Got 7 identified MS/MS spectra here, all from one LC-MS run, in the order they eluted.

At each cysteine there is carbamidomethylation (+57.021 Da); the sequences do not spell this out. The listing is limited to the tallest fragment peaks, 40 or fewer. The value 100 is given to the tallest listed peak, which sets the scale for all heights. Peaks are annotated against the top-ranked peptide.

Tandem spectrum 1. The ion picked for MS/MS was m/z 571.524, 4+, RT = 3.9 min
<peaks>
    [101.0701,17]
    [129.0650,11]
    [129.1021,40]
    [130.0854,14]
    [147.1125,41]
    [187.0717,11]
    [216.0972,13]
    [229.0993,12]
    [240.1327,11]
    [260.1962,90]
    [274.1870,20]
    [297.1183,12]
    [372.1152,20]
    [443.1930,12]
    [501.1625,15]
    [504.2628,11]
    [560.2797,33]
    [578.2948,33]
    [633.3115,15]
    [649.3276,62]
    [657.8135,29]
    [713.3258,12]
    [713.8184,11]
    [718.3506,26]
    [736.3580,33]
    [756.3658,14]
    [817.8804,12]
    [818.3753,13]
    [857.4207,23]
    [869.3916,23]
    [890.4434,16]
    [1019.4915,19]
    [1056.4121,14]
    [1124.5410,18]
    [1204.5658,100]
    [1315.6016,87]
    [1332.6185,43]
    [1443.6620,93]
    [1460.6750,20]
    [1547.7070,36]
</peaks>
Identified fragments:
ion	m/z
y1+ +K	147.1125
y2+ +L	260.1962
y4+ +ED	504.2628
y5+ +E	633.3115
y7+ +EK	890.4434
y8+ +E	1019.4915
y10+ +GQ	1204.5658
y11+ +Q	1332.6185
y12+ +Q	1460.6750
y13+ +S	1547.7070
y14++ +S	817.8804
b5+	578.2948
b6+ +A	649.3276
b7+ +S	736.3580
y1-H2O+	129.1021
y1-NH3+	130.0854
y11-NH3+	1315.6016
y11-H2O++	657.8135
y12-NH3+	1443.6620
b2-NH3+	240.1327
b5-H2O+	560.2797
b7-H2O+	718.3506
int(SQ)	216.0972
Imm-Q	101.0701
y14++ isotope	818.3753
Plausible peptides: {"KQFSSASSQQGQEEKEEDLK": 0.99}
Modified residues: none | Formula: C94H151N27O39 | Bonds covered: 12 of 19

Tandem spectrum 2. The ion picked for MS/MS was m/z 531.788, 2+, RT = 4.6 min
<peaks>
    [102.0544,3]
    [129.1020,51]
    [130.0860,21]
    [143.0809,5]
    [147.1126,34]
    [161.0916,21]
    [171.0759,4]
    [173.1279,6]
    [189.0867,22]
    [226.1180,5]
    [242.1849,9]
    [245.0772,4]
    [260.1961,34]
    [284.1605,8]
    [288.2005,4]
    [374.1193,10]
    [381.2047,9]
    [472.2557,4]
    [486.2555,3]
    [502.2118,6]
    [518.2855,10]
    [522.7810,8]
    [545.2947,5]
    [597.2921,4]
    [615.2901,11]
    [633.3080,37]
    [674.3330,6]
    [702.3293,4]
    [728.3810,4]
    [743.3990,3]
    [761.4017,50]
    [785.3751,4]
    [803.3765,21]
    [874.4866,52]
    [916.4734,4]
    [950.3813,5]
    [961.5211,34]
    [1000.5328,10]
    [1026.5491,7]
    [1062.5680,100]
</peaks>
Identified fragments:
ion	m/z
y1+ +K	147.1126
y2+ +L	260.1961
y4+ +EE	518.2855
y5+ +D	633.3080
y6+ +K	761.4017
y6++	381.2047
y7+ +L	874.4866
y8+ +S	961.5211
b2+ +TS	189.0867
b5+ +LKD	545.2947
b6+ +E	674.3330
b7+ +E	803.3765
y1-H2O+	129.1020
y1-NH3+	130.0860
y2-H2O+	242.1849
y6-H2O+	743.3990
y8-H2O++	472.2557
b2-H2O+	171.0759
b3-H2O+	284.1605
a2+	161.0916
prec-H2O++	522.7810
prec+	1062.5680
int(DE)	245.0772
int(DEE)	374.1193
int(LKDE)	486.2555
int(KDEE)	502.2118
Imm-E	102.0544
Plausible peptides: {"TSLKDEELK": 0.99}
Modified residues: none | Formula: C45H79N11O18 | Bonds covered: 8 of 8

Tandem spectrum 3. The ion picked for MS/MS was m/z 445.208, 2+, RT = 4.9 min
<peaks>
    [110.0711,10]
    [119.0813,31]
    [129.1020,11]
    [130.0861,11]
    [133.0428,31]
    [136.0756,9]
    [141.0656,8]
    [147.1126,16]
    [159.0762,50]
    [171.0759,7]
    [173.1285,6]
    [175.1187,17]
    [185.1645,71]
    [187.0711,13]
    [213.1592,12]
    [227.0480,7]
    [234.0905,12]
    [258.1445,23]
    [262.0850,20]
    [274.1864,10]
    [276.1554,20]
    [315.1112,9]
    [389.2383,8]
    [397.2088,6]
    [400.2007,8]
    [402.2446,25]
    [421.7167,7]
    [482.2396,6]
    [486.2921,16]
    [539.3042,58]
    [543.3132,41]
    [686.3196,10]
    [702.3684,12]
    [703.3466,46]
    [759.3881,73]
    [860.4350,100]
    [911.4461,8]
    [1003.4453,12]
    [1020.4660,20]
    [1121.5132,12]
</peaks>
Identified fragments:
ion	m/z
y1+ +K	147.1126
y2+ +E	276.1554
y3+ +L	389.2383
y4+ +P	486.2921
y5+ +G	543.3132
y6+ +C	703.3466
b2+ +DA	187.0711
y1-H2O+	129.1020
y1-NH3+	130.0861
y2-H2O+	258.1445
y6-NH3+	686.3196
a2+	159.0762
int(CGP)	315.1112
int(GPLE)	397.2088
Imm-C(cam)	133.0428
Plausible peptides: {"DACGPLEK": 0.99}
Modified residues: only the fixed ones | Formula: C36H60N10O14S | Bonds covered: 6 of 7

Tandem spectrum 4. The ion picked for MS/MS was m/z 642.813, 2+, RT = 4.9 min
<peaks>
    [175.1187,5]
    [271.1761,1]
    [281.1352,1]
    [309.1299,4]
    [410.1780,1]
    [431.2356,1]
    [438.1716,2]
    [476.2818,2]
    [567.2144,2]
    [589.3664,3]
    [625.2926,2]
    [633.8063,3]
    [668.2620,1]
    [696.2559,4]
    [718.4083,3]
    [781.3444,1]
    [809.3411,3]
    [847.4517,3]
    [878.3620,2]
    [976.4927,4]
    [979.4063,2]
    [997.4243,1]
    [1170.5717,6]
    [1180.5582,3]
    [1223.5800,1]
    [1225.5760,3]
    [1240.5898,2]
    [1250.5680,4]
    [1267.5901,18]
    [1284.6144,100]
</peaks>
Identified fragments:
ion	m/z
y1+ +R	175.1187
y4+ +STI	476.2818
y5+ +L	589.3664
b6+	696.2559
b7+ +L	809.3411
b9+ +ST	997.4243
y2-NH3+	271.1761
y10-NH3+	1180.5582
b8-H2O+	878.3620
b9-H2O+	979.4063
prec-H2O++	633.8063
prec+	1284.6144
Plausible peptides: {"SFSMQDLSTIR": 0.90}
Modified residues: none | Formula: C54H89N15O19S | Bonds covered: 4 of 10

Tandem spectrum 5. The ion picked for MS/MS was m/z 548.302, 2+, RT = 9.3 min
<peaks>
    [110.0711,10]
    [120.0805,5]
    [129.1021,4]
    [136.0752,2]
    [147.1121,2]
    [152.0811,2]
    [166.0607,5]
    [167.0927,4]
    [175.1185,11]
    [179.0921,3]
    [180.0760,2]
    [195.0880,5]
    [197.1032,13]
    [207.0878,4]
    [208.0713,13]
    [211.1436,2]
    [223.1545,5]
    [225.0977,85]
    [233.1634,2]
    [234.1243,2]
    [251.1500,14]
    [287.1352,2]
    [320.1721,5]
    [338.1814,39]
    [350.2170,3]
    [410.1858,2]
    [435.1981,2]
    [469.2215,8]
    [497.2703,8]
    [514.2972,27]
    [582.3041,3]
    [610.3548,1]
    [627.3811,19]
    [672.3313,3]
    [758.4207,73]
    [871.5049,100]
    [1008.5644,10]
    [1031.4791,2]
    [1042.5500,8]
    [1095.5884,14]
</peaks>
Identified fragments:
ion	m/z
y1+ +R	175.1185
y4+ +PLE	514.2972
y5+ +L	627.3811
y6+ +M	758.4207
y7+ +L	871.5049
y8+ +H	1008.5644
b2+ +SH	225.0977
b3+ +L	338.1814
b4+ +M	469.2215
b5+ +L	582.3041
y2-NH3+	287.1352
y4-NH3+	497.2703
y5-NH3+	610.3548
b2-H2O+	207.0878
b3-H2O+	320.1721
a2+	197.1032
prec+	1095.5884
int(LP)	211.1436
int(HL-CO)	223.1545
int(HL)	251.1500
Imm-H	110.0711
Plausible peptides: {"SHLMLPLER": 0.99}
Modified residues: none | Formula: C48H82N14O13S | Bonds covered: 6 of 8

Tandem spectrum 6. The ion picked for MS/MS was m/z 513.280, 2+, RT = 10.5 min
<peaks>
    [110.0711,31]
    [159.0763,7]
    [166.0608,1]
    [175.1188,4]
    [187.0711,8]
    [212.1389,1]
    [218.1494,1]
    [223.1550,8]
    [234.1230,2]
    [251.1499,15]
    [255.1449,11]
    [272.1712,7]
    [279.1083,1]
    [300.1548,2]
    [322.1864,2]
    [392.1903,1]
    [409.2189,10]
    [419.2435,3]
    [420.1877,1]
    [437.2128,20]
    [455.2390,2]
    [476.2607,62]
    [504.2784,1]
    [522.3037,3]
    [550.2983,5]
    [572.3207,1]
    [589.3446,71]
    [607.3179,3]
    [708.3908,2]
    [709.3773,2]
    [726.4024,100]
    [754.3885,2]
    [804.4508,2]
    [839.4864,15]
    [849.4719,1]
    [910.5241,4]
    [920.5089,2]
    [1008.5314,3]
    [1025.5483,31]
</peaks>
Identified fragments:
ion	m/z
y1+ +R	175.1188
y2+ +P	272.1712
y3+ +F	419.2435
y4+ +G	476.2607
y5+ +L	589.3446
y6+ +H	726.4024
y7+ +L	839.4864
y8+ +A	910.5241
b2+ +DA	187.0711
b3+ +L	300.1548
b4+ +H	437.2128
b5+ +L	550.2983
b6+ +G	607.3179
b7+ +F	754.3885
y2-NH3+	255.1449
y5-NH3+	572.3207
y6-NH3+	709.3773
a2+	159.0763
a4+	409.2189
a5+	522.3037
prec-H2O++	504.2784
prec+	1025.5483
int(LH-CO)	223.1550
int(LH)	251.1499
int(ALH)	322.1864
int(HLGF)	455.2390
Imm-H	110.0711
Plausible peptides: {"DALHLGFPR": 0.99}
Modified residues: none | Formula: C47H72N14O12 | Bonds covered: 8 of 8

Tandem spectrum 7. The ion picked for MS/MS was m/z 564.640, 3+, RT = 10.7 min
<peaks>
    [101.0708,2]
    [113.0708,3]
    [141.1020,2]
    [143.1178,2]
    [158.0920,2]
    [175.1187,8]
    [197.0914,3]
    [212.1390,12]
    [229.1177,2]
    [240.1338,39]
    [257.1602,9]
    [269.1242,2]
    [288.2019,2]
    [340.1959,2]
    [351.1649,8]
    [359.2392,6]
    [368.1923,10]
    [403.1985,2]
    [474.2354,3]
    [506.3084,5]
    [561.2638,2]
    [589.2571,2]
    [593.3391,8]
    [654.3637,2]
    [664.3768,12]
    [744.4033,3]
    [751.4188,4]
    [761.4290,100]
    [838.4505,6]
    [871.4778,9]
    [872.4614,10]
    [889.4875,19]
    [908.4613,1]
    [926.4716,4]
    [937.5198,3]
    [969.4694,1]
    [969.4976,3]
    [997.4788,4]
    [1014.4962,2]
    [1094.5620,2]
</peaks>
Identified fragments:
ion	m/z
y1+ +R	175.1187
y2+ +I	288.2019
y6+	654.3637
y7+ +P	751.4188
y8+ +S	838.4505
y9+ +V	937.5198
b2+ +ID	229.1177
y1-NH3+	158.0920
Plausible peptides: {"IDELGNLVSPHATGIR": 0.90}
Modified residues: none | Formula: C73H122N22O24 | Bonds covered: 7 of 15

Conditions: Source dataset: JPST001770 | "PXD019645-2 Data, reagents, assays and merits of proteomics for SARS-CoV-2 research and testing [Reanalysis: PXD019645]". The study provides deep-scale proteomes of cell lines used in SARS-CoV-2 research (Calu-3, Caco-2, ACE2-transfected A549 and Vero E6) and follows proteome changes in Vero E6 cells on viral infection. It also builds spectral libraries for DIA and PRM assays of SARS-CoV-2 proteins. Cleavage enzyme: trypsin. The mass spectrometer was Orbitrap Fusion Lumos.